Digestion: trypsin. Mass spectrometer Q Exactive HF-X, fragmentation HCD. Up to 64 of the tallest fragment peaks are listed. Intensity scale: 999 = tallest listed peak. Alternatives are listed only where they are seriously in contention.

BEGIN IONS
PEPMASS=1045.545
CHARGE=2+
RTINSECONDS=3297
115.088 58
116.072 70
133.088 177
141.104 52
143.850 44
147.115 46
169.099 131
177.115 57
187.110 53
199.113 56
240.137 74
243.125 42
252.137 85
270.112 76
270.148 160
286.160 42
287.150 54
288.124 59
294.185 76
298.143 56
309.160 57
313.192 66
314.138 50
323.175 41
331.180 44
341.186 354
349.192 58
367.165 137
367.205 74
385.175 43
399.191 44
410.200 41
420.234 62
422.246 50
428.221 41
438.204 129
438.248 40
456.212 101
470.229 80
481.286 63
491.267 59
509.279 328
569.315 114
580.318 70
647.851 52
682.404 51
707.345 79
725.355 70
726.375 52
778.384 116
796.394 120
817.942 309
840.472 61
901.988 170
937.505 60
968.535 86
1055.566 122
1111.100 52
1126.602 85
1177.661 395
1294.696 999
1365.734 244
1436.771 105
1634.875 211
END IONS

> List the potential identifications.
ESAPAPTAAPAASGASALFQFK [near certain, 99%]

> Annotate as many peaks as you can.
141.104 AP-CO internal, 147.115 y1, 169.099 AP internal, 240.137 APA internal, 252.137 APT-H2O internal, 270.112 b3-H2O, 270.148 APT internal, 288.124 b3, 294.185 y2, 341.186 APTA internal, 367.165 b4-H2O, 367.205 PAPT internal, 385.175 b4, 422.246 y3, 428.221 a5, 438.204 b5-H2O, 456.212 b5, 509.279 PAPTAA internal, 569.315 y4, 647.851 y13^2, 682.404 y5, 707.345 b8-H2O, 725.355 b8, 778.384 b9-H2O, 796.394 b9, 817.942 y17^2, 840.472 y7, 901.988 y19^2, 937.505 y20^2, 968.535 y9, 1055.566 y10, 1126.602 y11, 1294.696 y13, 1365.734 y14, 1436.771 y15, 1634.875 y17

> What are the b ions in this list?
b3, b4, b5, b8 and b9.

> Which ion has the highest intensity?
The peak at m/z 1294.696 is the ion y13, which here means the last 13 residues (PAASGASALFQFK), charge 1+.

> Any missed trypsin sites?
Count: 0.